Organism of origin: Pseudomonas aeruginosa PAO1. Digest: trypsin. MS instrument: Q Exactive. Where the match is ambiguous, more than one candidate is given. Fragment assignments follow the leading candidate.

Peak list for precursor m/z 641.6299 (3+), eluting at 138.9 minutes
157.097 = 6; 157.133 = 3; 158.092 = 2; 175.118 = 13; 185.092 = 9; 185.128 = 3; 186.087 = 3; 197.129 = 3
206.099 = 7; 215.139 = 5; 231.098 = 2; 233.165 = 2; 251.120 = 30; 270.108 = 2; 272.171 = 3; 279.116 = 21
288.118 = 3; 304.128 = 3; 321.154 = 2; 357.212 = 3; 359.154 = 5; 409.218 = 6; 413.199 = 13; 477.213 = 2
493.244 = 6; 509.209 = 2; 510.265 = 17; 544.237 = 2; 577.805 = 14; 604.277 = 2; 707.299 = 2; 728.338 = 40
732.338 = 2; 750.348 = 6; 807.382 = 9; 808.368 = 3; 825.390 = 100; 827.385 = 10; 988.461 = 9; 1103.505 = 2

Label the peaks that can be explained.
175.118 [y1 +R]; 409.218 [y3 +AY]; 510.265 [y4 +T]; 321.154 [y5++ +M]; 728.338 [y6 +S]; 825.390 [y7 +P]; 413.199 [y7++]; 988.461 [y8 +Y]; 279.116 [b2 +MF]; 493.244 [b4 +IT]; 750.348 [b7 +EGA]; 158.092 [y1-NH3]; 807.382 [y7-H2O]; 808.368 [y7-NH3]; 604.277 [b5-H2O]; 732.338 [b7-H2O]; 251.120 [a2]; 157.097 [internal PS-CO]; 185.092 [internal PS]; 186.087 [internal AN]; 197.129 [internal IT-H2O]; 215.139 [internal IT]; 231.098 [internal TE]; 270.108 [internal TEG-H2O]; 288.118 [internal TEG]; 359.154 [internal TEGA]

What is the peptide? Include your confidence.
MFITEGAANYPSMTAYR
Confidence: confident

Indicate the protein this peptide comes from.
Ketol-acid reductoisomerase (NADP(+)) (ilvC, Q9HVA2), residues 289 to 305.

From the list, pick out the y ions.
y1, y3, y4, y5, y6, y7 and y8.

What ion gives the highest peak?
It is y7 at m/z 825.390: the last 7 residues (PSMTAYR), charge 1+.